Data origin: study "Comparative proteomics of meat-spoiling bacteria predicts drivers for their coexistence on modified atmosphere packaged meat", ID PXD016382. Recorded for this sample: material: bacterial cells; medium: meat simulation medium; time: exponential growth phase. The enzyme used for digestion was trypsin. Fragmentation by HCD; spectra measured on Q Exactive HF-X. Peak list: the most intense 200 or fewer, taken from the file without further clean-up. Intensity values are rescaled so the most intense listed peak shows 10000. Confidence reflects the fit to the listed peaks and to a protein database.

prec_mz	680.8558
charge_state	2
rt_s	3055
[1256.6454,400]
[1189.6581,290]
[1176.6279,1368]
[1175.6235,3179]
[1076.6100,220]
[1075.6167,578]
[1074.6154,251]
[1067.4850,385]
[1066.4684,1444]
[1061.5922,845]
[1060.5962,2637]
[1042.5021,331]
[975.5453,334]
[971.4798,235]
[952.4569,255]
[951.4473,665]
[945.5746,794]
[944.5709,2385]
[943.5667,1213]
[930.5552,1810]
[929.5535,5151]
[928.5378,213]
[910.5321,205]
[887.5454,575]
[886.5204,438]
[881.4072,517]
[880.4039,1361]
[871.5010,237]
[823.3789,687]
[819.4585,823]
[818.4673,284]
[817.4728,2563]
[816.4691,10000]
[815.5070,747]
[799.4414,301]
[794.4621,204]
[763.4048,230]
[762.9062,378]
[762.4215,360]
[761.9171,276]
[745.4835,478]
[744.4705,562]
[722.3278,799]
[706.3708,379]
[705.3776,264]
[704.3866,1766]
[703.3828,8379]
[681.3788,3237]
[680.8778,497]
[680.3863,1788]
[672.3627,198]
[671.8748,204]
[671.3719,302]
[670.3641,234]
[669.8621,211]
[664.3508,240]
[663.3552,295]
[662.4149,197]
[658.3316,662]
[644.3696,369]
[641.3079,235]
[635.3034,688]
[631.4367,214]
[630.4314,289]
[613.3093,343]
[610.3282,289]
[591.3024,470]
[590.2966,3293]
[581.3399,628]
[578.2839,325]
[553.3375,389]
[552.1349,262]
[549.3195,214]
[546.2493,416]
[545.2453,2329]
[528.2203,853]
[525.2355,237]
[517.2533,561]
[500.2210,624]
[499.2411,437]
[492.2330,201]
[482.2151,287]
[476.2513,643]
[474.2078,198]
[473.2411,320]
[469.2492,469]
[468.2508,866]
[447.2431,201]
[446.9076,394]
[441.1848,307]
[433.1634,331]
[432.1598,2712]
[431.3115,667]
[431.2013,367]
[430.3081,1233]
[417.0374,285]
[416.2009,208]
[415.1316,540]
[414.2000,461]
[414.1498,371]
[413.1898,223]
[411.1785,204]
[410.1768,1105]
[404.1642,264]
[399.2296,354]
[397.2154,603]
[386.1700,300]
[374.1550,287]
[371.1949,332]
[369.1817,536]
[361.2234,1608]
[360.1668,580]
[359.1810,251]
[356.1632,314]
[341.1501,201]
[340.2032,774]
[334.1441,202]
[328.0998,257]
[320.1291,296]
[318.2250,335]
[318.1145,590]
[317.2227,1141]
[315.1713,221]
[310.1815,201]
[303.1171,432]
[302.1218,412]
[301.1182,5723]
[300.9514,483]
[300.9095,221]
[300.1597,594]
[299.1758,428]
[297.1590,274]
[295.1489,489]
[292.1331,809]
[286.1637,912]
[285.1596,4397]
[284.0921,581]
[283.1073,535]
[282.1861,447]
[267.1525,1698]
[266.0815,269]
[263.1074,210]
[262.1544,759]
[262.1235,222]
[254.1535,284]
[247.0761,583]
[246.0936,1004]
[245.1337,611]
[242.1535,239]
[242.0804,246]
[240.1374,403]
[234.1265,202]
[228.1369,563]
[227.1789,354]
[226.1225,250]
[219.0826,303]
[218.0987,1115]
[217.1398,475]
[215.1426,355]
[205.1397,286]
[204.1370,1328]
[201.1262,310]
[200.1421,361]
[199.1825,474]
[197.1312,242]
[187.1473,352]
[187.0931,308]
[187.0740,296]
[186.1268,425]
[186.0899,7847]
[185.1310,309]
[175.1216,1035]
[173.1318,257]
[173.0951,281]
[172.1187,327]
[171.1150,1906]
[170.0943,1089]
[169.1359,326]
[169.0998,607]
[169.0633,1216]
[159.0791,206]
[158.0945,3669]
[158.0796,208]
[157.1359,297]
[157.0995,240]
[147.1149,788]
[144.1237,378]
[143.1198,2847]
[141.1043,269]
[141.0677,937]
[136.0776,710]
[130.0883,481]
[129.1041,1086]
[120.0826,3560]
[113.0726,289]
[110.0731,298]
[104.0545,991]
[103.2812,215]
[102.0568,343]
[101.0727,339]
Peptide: NADMLIINDVSR
Est. probability: 99%
Molecular formula: C56H97N17O20S | Calculated mass: 1359.6816 Da | Precursor error: +11.3 ppm | Intensity explained: 49% | Cleavages seen: 10 of 11 | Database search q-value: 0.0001 | Protein: Coenzyme A biosynthesis bifunctional protein CoaBC (coaBC, A0ABM9V152) | Location: 342-353 | Protein's organism: Leuconostoc gasicomitatum
Interpreted peaks: 104.0545 [immonium M] | 158.0945 [a2] | 159.0791 [int AD-CO] | 169.0633 [b2-NH3] | 175.1216 [y1] | 186.0899 [b2] | 187.0740 [int AD] | 187.0931 [b2 iso1] | 199.1825 [int LI-CO] | 200.1421 [int IN-CO] | 217.1398 [int ML-CO] | 219.0826 [int DM-CO] | 227.1789 [int LI] | 228.1369 [int IN] | 245.1337 [int ML] | 247.0761 [int DM] | 262.1544 [y2] | 283.1073 [b3-H2O] | 284.0921 [b3-NH3] | 301.1182 [b3] | 302.1218 [b3 iso1] | 318.1145 [int ADM] | 361.2234 [y3] | 404.1642 [a4] | 414.1498 [b4-H2O] | 415.1316 [b4-NH3] | 431.2013 [int ADML] | 432.1598 [b4] | 433.1634 [b4 iso1] | 476.2513 [y4] | 517.2533 [a5] | 528.2203 [b5-NH3] | 545.2453 [b5] | 546.2493 [b5 iso1] | 590.2966 [y5] | 591.3024 [y5 iso1] | 641.3079 [b6-NH3] | 658.3316 [b6] | 703.3828 [y6] | 704.3866 [y6 iso1] | 799.4414 [y7-NH3] | 816.4691 [y7] | 817.4728 [y7 iso1] | 929.5535 [y8] | 930.5552 [y8 iso1] | 1060.5962 [y9] | 1061.5922 [y9 iso1] | 1175.6235 [y10] | 1176.6279 [y10 iso1]